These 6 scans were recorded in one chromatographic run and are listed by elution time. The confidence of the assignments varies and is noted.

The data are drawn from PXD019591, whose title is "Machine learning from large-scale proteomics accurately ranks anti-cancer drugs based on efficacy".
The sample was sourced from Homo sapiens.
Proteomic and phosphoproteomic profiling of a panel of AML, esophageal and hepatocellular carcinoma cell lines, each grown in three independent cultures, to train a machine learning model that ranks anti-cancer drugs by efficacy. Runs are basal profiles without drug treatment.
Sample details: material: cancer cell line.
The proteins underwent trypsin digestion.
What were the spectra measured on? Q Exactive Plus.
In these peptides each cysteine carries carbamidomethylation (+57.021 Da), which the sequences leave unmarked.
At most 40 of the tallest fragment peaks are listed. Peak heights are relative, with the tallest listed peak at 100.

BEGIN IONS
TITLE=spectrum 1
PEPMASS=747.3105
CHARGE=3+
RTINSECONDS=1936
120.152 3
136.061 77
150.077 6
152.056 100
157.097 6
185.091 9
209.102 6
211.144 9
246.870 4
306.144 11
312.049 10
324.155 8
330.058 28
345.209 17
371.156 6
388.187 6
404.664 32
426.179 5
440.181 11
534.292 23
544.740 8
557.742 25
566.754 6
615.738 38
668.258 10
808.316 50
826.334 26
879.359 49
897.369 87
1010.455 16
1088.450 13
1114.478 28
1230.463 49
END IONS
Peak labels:
- y3, 345.209
- y11, 1230.463
- y11^2, 615.738
- b2, 209.102
- b6, 668.258
- b8, 826.334
- b9, 897.369
- b10, 1010.455
- y11-H3PO4^2, 566.754
- b8-H2O, 808.316
- b8-H2O^2, 404.664
- b9-H2O, 879.359
- b9-H2O^2, 440.181
- internal-PS-CO, 157.097
- internal-PS, 185.091
- internal-LP, 211.144
- internal-PSAD, 371.156
Rank 1: AHSENEGTALPSADSCTS(ph)PTK
ID confidence: 0.55
Not ruled out: AHSENEGTALPSADS(ph)CTSPTK 0.20; AHSENEGTALPSADSCT(ph)SPTK 0.10
Localization is not certain.
Organism: Homo sapiens

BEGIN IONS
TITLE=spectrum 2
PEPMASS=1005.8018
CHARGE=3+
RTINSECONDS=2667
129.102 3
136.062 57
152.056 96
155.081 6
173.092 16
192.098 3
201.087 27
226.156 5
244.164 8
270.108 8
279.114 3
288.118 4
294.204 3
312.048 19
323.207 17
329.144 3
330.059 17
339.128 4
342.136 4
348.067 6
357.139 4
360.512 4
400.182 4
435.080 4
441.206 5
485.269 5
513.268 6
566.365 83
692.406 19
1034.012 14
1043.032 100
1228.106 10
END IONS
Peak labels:
- y2, 244.164
- y5, 566.365
- b2, 201.087
- b3, 288.118
- y1-H2O, 129.102
- y2-H2O, 226.156
- y7-H3PO4, 692.406
- y22-H3PO4^2, 1043.032
- b3-H2O, 270.108
- b4-H2O, 357.139
- a2, 173.092
- internal-GP, 155.081
- internal-PPK, 323.207
- internal-PSSAG, 400.182
- internal-PSSAGI, 513.268
Rank 1: AESSSGGGTVPSSAGILEQGPSPGDGS(ph)PPKPK
ID confidence: 0.55
Not ruled out: none

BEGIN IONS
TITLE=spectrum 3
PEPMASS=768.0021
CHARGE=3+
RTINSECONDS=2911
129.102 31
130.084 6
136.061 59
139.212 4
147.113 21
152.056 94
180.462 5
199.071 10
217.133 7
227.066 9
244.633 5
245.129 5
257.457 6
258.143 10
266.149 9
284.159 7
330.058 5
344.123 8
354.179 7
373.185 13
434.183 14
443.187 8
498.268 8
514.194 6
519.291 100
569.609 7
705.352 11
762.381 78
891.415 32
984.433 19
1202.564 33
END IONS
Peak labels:
- y1, 147.113
- y4, 519.291
- y6, 705.352
- y7, 762.381
- y8, 891.415
- y1-H2O, 129.102
- y1-NH3, 130.084
- y2-NH3, 258.143
- y7-NH3^2, 373.185
- y11-H3PO4, 1202.564
- b2-NH3, 227.066
- b3-H2O, 354.179
- b8-H2O^2, 443.187
- b9-H2O, 984.433
- internal-PF-CO, 217.133
- internal-PF, 245.129
Rank 1: QDKPMDTSVLS(ph)EEGGEPFQK
ID confidence: 0.65
Not ruled out: QDKPMDTS(ph)VLSEEGGEPFQK 0.15; QDKPMDT(ph)SVLSEEGGEPFQK 0.05
Localization is not certain.
Organism: Homo sapiens

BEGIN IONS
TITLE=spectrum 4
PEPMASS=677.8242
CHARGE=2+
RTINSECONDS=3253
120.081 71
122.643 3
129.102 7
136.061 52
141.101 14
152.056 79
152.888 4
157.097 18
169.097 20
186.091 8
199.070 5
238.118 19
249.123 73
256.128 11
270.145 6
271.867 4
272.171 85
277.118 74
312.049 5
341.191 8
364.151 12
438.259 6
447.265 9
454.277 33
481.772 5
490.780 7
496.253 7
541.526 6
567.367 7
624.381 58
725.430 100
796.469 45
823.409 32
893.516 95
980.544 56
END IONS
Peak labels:
- y2, 272.171
- y7, 823.409
- y9^2, 496.253
- b2, 277.118
- b3, 364.151
- y3-H3PO4, 341.191
- y4-H3PO4, 454.277
- y5-H3PO4, 567.367
- y6-H3PO4, 624.381
- y7-H3PO4, 725.430
- y8-H3PO4, 796.469
- y9-H3PO4, 893.516
- y9-H3PO4^2, 447.265
- y10-H3PO4, 980.544
- y10-H3PO4^2, 490.780
- a2, 249.123
- internal-PA-CO, 141.101
- internal-PA, 169.097
- internal-SPA-H2O, 238.118
- internal-SPA, 256.128
- internal-PAT, 270.145
- F immonium, 120.081
Rank 1: FESPATGILS(ph)PR
ID confidence: 0.99
Not ruled out: none
Bond coverage: 4 of 11
Organism: Homo sapiens

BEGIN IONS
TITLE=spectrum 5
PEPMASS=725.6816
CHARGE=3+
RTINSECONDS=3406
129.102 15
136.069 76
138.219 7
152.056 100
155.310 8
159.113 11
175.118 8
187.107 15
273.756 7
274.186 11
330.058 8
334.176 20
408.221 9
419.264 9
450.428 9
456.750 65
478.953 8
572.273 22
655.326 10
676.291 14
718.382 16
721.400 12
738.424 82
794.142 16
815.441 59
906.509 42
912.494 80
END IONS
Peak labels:
- y1, 175.118
- y2, 274.186
- y6, 718.382
- y7, 815.441
- y7^2, 408.221
- y8, 912.494
- y8^2, 456.750
- b2, 187.107
- a2, 159.113
Rank 1: SVATGPMT(ph)PQAAAPPAFPEVR
ID confidence: 0.65
Not ruled out: SVAT(ph)GPMTPQAAAPPAFPEVR 0.20
Localization is not certain.
Organism: Homo sapiens

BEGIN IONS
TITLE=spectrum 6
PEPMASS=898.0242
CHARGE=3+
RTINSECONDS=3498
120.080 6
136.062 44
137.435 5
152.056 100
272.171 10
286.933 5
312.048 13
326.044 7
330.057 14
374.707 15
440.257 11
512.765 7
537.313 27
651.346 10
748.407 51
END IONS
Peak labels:
- y2, 272.171
- y4, 440.257
- y5, 537.313
- y7, 651.346
- y8, 748.407
- y8^2, 374.707
- F immonium, 120.080
Rank 1: QRPS(ph)YDIFEDS(ph)DDSEPGGPPAPR
ID confidence: 0.10
Not ruled out: QRPS(ph)YDIFEDSDDS(ph)EPGGPPAPR 0.10; QRPSYDIFEDS(ph)DDS(ph)EPGGPPAPR 0.10; QRPSY(ph)DIFEDS(ph)DDSEPGGPPAPR 0.10
Localization is not certain.